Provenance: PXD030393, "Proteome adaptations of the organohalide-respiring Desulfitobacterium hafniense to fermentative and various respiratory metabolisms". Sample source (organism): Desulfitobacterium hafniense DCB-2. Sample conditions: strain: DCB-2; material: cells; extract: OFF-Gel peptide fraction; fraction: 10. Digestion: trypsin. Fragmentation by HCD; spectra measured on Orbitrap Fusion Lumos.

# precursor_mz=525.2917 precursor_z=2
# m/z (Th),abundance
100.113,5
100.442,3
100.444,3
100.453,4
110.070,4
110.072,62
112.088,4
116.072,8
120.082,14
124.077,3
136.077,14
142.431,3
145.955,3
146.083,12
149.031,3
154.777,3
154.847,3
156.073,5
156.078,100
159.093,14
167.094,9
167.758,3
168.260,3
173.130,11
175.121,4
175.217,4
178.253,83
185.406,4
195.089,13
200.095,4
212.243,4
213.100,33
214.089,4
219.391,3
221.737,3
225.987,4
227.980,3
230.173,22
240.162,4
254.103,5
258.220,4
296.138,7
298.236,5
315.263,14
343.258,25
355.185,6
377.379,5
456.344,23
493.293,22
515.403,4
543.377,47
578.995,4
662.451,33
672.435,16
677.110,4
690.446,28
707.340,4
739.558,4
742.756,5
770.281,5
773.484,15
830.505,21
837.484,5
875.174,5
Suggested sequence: [+229.1629]-LLSFM[+15.9949]GH (99%)
PTMs: a TMT 6/10/11-plex tag on the N-terminus and oxidation on M5
Elemental formula: C45[13C]4H77N10[15N]O12S
Monoisotopic mass: 1048.5578 Da
Share of listed intensity explained: 62%
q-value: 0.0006
From protein: Radical SAM domain protein (Dhaf_4172, B8FTT8)
Position in protein: 83-89
Species: Desulfitobacterium hafniense
Precursor neutral mass: 1048.569 Da
Termini: one end was not made by the enzyme
Stretches of unproven order: none
Assigned peaks:
y1: 156.078
imm. H: 110.072
b3: 543.377
a4: 662.451
y2: 213.100
b4: 690.446
b1: 343.258
b2: 456.344
parent-64^2+: 493.293
intact tag: 230.173
b6-64: 830.505
b4-18: 672.435
b5-64: 773.484
imm. F: 120.082
a1: 315.263
y2-18: 195.089
y3-64: 296.138
b5: 837.484